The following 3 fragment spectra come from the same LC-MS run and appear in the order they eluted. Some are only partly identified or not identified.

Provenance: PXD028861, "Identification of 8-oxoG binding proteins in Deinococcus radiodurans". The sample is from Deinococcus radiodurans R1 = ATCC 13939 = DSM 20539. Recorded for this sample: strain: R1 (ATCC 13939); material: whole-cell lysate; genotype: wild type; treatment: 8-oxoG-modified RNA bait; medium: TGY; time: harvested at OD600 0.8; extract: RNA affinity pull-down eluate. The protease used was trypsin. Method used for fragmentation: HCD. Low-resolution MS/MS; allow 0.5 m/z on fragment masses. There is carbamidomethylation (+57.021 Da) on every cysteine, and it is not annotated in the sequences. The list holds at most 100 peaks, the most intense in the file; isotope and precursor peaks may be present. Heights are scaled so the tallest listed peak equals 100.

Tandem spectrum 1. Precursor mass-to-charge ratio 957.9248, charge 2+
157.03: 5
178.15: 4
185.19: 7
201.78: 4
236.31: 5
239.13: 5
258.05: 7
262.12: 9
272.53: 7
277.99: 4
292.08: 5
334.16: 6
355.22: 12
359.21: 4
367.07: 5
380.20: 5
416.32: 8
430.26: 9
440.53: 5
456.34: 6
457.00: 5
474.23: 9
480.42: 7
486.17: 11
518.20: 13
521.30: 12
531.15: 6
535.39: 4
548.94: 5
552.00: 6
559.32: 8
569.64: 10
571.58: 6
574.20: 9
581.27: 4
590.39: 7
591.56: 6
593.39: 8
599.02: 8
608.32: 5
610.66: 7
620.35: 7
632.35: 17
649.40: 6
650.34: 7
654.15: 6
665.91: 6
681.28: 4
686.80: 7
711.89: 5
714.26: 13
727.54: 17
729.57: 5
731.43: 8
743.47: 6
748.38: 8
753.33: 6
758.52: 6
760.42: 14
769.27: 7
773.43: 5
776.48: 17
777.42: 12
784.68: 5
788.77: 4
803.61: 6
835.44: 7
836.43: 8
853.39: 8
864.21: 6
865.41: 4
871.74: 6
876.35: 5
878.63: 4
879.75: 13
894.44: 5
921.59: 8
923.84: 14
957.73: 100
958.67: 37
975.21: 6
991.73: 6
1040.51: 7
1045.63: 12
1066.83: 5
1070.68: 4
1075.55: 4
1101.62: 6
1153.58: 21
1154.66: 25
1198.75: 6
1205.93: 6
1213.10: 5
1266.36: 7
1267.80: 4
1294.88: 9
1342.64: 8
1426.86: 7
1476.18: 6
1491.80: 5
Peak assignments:
b10: 1154.66
y10: 1153.58
y6: 632.35
y7: 760.42
y15^2: 879.75
y4: 430.26
b2: 157.03
b6-NH3: 581.27
Assignment: GVSPEQYTEYQSDPDAK via the M+1 peak
Estimated probability: 55%

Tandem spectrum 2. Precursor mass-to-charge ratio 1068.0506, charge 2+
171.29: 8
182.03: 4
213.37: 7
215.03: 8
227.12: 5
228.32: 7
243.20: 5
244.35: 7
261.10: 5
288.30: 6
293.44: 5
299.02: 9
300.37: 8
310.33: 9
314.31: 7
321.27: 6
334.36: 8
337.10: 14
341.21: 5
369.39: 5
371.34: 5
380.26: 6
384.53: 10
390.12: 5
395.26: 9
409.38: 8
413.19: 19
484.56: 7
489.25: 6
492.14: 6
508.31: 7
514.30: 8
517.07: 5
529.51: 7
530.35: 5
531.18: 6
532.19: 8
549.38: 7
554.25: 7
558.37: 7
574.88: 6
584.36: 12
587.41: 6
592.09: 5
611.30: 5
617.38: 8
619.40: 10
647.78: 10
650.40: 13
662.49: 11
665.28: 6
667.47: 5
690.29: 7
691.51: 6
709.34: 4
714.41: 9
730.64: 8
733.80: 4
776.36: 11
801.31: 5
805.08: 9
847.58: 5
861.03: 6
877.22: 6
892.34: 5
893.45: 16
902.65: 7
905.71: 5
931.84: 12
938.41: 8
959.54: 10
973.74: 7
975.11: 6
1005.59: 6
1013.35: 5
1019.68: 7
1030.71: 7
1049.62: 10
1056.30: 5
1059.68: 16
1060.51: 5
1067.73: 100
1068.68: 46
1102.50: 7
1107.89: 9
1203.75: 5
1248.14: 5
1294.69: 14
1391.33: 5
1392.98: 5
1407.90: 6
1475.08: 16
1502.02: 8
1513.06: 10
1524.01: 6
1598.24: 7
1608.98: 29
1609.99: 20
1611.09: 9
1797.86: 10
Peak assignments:
y15: 1608.98
y15+i: 1609.99
b4: 413.19
y8: 893.45
y6: 662.49
b4-H2O: 395.26
y15^2: 805.08
b5-H2O: 508.31
y5: 549.38
b3: 314.31
y4: 492.14
y2: 261.10
y2-H2O: 243.20
b2: 227.12
Assignment: LISVLPSTSETLCAIGACNK via the M+1 peak
Estimated probability: 99%
PTMs: only the fixed ones
Formula: C90H156N24O31S2
Bonds covered: 9 of 19

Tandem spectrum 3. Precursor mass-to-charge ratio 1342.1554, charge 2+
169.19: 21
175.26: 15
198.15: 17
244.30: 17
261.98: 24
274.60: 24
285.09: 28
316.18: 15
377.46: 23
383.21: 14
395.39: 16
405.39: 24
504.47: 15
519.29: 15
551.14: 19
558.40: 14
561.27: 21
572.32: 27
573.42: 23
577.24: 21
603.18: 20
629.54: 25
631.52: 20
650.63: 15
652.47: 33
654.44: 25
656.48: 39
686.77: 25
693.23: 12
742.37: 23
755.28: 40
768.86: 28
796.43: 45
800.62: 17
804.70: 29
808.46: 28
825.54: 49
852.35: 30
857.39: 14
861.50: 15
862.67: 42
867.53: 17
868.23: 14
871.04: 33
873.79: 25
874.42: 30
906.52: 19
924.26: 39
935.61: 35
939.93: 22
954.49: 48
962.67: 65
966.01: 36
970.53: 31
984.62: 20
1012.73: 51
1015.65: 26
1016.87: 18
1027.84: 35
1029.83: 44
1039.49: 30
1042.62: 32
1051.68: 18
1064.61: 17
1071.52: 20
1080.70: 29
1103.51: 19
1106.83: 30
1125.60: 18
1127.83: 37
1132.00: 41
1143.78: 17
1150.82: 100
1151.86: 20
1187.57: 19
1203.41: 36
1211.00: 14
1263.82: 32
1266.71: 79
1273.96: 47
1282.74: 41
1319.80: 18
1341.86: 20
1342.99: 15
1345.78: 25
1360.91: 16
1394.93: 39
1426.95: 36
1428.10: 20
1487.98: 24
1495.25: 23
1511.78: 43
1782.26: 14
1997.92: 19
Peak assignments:
y10: 1150.82
b11-H2O: 954.49
b12: 1029.83
y12: 1426.95
y8: 935.61
y11: 1263.82
y2: 274.60
y10+i: 1151.86
y12+i: 1428.10
b13-H2O: 1125.60
b13: 1143.78
b9: 800.62
y1: 175.26
y16: 1782.26
Assignment: GAADGLAEDTAGNIYITNYEQGALVR via the M+1 peak
Estimated probability: 90%
PTMs: none
Formula: C115H180N32O42
Bonds covered: 10 of 25